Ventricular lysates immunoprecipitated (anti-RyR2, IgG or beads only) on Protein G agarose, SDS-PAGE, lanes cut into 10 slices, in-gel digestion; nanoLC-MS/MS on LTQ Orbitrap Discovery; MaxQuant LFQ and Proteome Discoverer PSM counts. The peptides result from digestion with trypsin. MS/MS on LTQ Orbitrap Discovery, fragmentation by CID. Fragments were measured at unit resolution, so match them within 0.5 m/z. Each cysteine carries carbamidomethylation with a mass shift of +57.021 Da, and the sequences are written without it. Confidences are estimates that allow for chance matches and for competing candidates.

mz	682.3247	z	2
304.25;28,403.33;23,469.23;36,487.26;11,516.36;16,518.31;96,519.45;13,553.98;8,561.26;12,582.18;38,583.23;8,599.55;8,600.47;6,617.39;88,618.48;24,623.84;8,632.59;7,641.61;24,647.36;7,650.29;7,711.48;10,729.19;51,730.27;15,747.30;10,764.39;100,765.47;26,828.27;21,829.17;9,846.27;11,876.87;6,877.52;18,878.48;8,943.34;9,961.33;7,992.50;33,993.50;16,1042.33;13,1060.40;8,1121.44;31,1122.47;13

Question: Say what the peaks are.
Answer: 304.25 = y2+ +ER; 403.33 = y3+ +V; 518.31 = y4+ +D; 617.39 = y5+ +V; 764.39 = y6+ +M(+15.99); 877.52 = y7+ +L; 992.50 = y8+ +D; 1121.44 = y9+ +E; 561.26 = y9++; 487.26 = b4+; 747.30 = b6+ +LM(+15.99); 961.33 = b8+ +VD; 1060.40 = b9+ +V; 469.23 = b4-H2O+; 519.45 = y4+ iso1; 618.48 = y5+ iso1; 765.47 = y6+ iso1; 878.48 = y7+ iso1; 993.50 = y8+ iso1; 1122.47 = y9+ iso1

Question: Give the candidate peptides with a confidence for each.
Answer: EIEDLM(+15.99)VDVER, confident

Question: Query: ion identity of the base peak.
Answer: It is y6+ at m/z 764.39: the last 6 residues (MVDVER), charge 1+.

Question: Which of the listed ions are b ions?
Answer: b4, b6, b8 and b9.